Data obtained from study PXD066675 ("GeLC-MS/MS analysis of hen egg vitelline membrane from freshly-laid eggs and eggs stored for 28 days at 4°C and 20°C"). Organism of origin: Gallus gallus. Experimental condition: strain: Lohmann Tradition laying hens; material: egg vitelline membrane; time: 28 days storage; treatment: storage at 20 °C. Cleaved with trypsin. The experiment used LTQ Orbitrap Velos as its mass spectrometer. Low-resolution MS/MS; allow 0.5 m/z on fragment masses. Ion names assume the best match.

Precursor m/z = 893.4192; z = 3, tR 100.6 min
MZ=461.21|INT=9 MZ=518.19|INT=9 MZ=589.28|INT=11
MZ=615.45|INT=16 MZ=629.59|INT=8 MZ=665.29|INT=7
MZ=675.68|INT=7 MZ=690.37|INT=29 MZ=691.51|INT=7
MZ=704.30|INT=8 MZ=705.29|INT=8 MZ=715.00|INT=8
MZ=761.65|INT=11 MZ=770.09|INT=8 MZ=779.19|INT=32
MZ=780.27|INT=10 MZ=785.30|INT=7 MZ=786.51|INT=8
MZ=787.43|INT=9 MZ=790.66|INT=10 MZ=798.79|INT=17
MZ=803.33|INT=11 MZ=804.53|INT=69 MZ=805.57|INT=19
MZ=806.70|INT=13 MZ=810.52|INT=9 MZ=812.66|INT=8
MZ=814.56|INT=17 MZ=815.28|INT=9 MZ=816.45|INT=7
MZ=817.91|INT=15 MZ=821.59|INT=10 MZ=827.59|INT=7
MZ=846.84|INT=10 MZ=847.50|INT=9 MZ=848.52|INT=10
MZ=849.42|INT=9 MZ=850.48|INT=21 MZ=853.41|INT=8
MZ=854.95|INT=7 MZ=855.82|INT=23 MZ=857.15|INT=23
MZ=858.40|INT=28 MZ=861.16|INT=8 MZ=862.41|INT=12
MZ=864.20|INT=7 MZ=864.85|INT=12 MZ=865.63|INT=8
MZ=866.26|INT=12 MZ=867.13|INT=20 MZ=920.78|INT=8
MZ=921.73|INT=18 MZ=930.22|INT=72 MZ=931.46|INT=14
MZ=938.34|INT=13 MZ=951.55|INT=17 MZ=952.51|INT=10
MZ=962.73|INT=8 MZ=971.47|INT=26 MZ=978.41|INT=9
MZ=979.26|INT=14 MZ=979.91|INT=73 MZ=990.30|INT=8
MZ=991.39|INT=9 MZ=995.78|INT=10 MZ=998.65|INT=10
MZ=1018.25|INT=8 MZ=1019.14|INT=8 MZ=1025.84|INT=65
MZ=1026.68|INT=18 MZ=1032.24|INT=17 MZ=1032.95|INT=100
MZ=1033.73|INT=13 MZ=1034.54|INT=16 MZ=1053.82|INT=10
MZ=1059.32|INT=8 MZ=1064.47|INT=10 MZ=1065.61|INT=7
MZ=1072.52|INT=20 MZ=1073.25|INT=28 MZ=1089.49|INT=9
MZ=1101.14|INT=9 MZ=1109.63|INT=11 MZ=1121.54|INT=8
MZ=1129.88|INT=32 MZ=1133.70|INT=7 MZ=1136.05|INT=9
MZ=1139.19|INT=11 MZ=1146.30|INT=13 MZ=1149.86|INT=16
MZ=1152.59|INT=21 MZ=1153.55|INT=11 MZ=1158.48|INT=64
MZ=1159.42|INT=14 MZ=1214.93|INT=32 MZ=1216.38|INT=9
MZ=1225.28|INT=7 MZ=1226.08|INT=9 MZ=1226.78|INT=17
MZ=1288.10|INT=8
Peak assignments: {"461.21": "y4", "589.28": "y5 +Q", "690.37": "y6 +T", "804.53": "y7 +N", "951.55": "y8 +F", "1152.59": "y10 +SN", "715.00": "y12++ +FE", "779.19": "y13++ +K", "814.56": "y14++ +A", "930.22": "y16++ +C(cam)A", "979.91": "y17++ +V", "1072.52": "y18++ +W", "1129.88": "y19++ +N", "1158.48": "y20++ +G", "1214.93": "y21++ +L", "1109.63": "b19++", "704.30": "b6-NH3", "1034.54": "b9-NH3", "691.51": "y6 M+1", "805.57": "y7 M+1", "952.51": "y8 M+1", "1153.55": "y10 M+1"}
Peptide call: YSLGNWVC(cam)AAKFESNFNTQATNR, probability 99%
Molecular formula: C117H172N34O37S
Matched intensity: 36%
Source protein: Lysozyme C (LYZ, P00698)
Position in protein: 41-63
Taxon: Gallus gallus
Neutral mass: 2677.236 Da
Stretches of unproven order: Y1-S2, C8-A9, F12-E13, S14-N15, A20-R23